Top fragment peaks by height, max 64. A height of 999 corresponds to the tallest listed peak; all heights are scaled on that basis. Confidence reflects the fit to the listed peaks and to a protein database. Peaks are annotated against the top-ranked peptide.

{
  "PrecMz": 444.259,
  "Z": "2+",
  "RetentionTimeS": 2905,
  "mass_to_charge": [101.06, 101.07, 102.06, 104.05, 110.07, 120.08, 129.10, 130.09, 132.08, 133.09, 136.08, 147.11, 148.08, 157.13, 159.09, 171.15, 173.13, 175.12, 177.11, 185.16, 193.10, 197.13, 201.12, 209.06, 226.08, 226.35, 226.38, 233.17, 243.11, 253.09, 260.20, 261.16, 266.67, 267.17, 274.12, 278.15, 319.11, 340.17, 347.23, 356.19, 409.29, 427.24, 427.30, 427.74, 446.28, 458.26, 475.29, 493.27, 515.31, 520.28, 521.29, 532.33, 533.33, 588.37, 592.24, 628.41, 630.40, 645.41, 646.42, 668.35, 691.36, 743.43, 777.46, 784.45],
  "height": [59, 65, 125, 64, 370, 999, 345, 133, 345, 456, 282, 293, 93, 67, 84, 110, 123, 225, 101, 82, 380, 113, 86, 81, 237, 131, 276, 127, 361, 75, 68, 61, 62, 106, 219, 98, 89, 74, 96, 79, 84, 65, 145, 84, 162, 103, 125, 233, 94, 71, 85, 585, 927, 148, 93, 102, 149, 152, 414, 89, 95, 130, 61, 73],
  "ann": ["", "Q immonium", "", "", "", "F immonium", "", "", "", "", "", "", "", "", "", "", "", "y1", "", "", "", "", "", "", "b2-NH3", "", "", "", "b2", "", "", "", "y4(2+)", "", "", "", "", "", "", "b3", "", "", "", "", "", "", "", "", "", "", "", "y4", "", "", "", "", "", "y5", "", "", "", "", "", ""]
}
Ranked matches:
* NQLPFLR | 80%

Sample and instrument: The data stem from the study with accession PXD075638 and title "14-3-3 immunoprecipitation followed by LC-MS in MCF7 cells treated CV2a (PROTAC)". The sample comes from Homo sapiens. Sample conditions: strain: MCF7; material: cells; extract: pan-14-3-3 immunoprecipitation. Proteins were subjected to digestion with trypsin. The instrument in this experiment was Orbitrap Exploris 480; ions were fragmented by HCD.